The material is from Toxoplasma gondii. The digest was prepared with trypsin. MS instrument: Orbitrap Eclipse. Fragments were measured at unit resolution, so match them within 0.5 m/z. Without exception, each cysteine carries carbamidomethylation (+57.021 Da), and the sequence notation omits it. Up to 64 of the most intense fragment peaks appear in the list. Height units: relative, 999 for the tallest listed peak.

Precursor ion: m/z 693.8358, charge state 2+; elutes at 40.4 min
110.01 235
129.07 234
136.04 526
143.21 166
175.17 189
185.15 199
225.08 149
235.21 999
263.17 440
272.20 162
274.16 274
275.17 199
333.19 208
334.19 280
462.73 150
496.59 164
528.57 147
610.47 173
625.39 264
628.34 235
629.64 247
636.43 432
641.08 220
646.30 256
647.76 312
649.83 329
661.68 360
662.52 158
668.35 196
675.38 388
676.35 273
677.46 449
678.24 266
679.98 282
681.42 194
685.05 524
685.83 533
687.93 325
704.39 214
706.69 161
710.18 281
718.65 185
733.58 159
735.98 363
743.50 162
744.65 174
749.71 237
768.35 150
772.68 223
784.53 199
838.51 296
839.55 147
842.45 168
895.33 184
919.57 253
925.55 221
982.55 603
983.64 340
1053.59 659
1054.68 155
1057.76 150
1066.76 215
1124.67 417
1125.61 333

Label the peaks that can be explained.
y(1) +R = 175.17, y(3) +TG = 333.19, y(8) = 838.51, y(9) +S = 925.55, y(10) +G = 982.55, y(11) +A = 1053.59, y(12) +A = 1124.67, b(2) +VY = 263.17, b(3) +A = 334.19, a(2) = 235.21, y(6) or b(7) = 636.43, prec-H2O^2 = 685.05, imm. Y = 136.04, y(8) iso1 = 839.55, y(10) iso1 = 983.64, y(11) iso1 = 1054.68, y(12) iso1 = 1125.61

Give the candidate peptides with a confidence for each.
VYAAGSSDFGVTGR (very high, 99%)

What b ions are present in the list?
b2 and b3.

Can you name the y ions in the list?
y1, y3, y8, y9, y10, y11 and y12.

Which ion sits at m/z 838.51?
You are looking at y(8) at m/z 838.51, which corresponds to the last 8 residues (SDFGVTGR), charge 1+.

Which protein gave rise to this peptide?
Regulator of chromosome condensation (RCC1) repeat-containing protein (TGME49_236250, S8EWB5), residues 587 to 600.